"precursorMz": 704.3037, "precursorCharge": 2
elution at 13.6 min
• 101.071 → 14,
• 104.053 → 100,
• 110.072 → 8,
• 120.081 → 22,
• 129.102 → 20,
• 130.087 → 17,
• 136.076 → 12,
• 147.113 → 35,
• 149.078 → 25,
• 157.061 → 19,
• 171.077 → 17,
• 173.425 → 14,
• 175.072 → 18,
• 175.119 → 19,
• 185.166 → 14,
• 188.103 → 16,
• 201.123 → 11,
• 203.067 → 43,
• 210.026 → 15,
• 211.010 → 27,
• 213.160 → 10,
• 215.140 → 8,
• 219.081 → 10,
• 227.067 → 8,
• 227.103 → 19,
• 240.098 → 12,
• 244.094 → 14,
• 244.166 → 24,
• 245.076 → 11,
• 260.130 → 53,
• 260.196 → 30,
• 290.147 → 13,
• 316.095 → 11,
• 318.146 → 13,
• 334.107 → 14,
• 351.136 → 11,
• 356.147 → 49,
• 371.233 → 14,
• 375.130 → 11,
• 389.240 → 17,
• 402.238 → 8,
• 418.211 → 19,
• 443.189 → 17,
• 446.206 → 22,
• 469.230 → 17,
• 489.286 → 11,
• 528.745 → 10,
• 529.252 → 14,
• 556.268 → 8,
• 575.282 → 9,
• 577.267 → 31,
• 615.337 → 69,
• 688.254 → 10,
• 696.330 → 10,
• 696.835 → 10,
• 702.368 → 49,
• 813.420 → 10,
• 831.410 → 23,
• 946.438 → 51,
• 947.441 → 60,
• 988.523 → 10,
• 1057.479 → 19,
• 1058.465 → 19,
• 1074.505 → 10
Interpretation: SDMQDESPEEIK
Probability correct: 0.99
Could also be: -
Formula: C56H90N14O26S | Calculated monoisotopic mass: 1406.5871 Da | Share of listed intensity explained: 52% | Bonds covered: 9 of 11 | Observed mass: 1406.593 Da | Termini: one end was not made by the enzyme
Labelled peaks: 147.113 [y(1)] | 260.196 [y(2)] | 389.240 [y(3)] | 615.337 [y(5)] | 702.368 [y(6)] | 831.410 [y(7)] | 946.438 [y(8)] | 1074.505 [y(9)] | 203.067 [b(2)] | 334.107 [b(3)] | 129.102 [y(1)-H2O] | 130.087 [y(1)-NH3] | 371.233 [y(3)-H2O] | 1057.479 [y(9)-NH3] | 528.745 [y(9)-H2O^2] | 316.095 [b(3)-H2O] | 175.072 [a(2)] | 356.147 [internal PEE] | 469.230 [internal PEEI] | 101.071 [Q immonium] | 104.053 [M immonium] | 947.441 [y(8) 13C]

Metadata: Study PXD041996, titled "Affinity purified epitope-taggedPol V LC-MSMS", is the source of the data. The sample was sourced from Arabidopsis thaliana. Experimental condition: strain: T87 cell line; material: cultured cells; genotype: stably expressing 3xFLAG-10xHis-NRPE1 and GFP; extract: anti-FLAG affinity purified Pol V complex; medium: JPL3 medium. Protease used: trypsin. Which instrument and fragmentation? Q Exactive and HCD.